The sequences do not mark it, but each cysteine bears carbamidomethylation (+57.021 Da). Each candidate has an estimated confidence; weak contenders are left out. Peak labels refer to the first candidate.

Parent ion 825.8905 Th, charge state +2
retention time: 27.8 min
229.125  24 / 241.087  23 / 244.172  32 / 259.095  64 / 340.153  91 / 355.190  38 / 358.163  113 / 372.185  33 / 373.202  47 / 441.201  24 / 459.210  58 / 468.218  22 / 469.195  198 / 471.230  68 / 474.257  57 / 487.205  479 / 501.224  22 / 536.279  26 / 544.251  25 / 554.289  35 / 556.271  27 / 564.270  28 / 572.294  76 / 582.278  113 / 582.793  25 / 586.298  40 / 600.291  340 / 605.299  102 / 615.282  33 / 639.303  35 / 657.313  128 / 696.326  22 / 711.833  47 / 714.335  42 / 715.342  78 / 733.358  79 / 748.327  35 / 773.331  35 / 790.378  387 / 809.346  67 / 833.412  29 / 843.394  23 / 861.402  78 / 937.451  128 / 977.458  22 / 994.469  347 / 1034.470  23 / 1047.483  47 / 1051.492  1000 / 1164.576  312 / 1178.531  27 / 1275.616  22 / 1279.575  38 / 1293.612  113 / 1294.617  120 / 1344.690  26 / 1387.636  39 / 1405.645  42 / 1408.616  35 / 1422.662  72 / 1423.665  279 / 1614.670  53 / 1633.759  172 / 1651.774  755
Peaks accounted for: 474.26 is y4, 605.30 is y5 +M, 733.36 is y6 +Q, 790.38 is y7 +G, 937.45 is y8 +F, 994.47 is y9 +G, 1051.49 is y10 +G, 1164.58 is y11 +I, 582.79 is y11++, 1293.61 is y12 +E, 1422.66 is y13 +E, 711.83 is y13++, 358.16 is b3 +EVE, 487.21 is b4 +E, 600.29 is b5 +I, 657.31 is b6 +G, 714.34 is b7 +G, 861.40 is b8 +F, 715.34 is y6-H2O, 1034.47 is y10-NH3, 1275.62 is y12-H2O, 1405.65 is y13-NH3, 340.15 is b3-H2O, 469.20 is b4-H2O, 582.28 is b5-H2O, 639.30 is b6-H2O, 696.33 is b7-H2O, 843.39 is b8-H2O, 459.21 is a4, 572.29 is a5, 833.41 is a8, 259.10 is internal EE, 1294.62 is y12 isotope
Sequence: EVEEIGGFGQMTQ(deam)PK
Confidence: confident
Modifications: deamidation on Q13 | Elemental formula: C71H111N17O26S | Precursor error: +3.5 ppm | Explained intensity: 69% | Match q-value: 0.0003 | Precursor neutral mass: 1649.766 Da

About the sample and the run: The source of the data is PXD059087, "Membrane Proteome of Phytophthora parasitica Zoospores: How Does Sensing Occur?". The sample was prepared from Phytophthora nicotianae. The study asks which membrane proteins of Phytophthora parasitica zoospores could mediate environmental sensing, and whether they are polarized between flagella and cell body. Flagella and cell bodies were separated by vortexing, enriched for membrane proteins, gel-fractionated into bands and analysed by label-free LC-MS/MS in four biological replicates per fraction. Enzyme used for proteolysis: trypsin. The mass spectrometer was timsTOF Pro.